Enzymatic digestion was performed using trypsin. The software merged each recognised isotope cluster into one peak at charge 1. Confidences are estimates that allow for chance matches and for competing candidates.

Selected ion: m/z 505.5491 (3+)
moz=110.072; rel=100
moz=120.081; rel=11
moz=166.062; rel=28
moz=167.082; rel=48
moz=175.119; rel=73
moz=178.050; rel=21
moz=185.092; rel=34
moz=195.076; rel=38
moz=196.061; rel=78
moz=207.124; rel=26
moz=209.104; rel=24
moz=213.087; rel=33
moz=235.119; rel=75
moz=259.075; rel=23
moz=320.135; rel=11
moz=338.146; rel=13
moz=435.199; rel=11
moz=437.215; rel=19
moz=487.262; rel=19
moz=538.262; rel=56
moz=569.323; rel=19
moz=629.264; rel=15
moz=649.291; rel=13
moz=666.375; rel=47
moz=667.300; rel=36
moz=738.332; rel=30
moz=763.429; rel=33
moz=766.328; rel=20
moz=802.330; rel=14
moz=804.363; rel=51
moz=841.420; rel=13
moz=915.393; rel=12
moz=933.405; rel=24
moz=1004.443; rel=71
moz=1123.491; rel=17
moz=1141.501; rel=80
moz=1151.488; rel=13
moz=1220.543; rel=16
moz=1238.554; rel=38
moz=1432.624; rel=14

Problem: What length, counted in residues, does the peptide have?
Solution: 12 residues in total.

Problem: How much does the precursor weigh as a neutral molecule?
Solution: Neutral mass = 3 × (m/z − 1.00728) = 1513.625 Da.

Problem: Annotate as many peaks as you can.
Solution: 175.12 is y1, 437.22 is y3, 538.26 is y4, 667.30 is y5, 804.36 is y6, 933.41 is y7, 1004.44 is y8, 1141.50 is y9, 1238.55 is y10, 649.29 is y5-H2O, 915.39 is y7-H2O, 1123.49 is y9-H2O, 1220.54 is y10-H2O, 213.09 is b2-CH4SO, 259.08 is b2-H2O, 207.12 is internal-PH-CO, 209.10 is internal-HA, 235.12 is internal-PH, 320.14 is internal-HAE-H2O, 338.15 is internal-HAE, 435.20 is internal-PHAE, 110.07 is imm H, 120.08 is imm F

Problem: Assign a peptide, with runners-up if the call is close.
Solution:
#1 EM[+15.9949]PHAEHETFDR (confidence 0.99)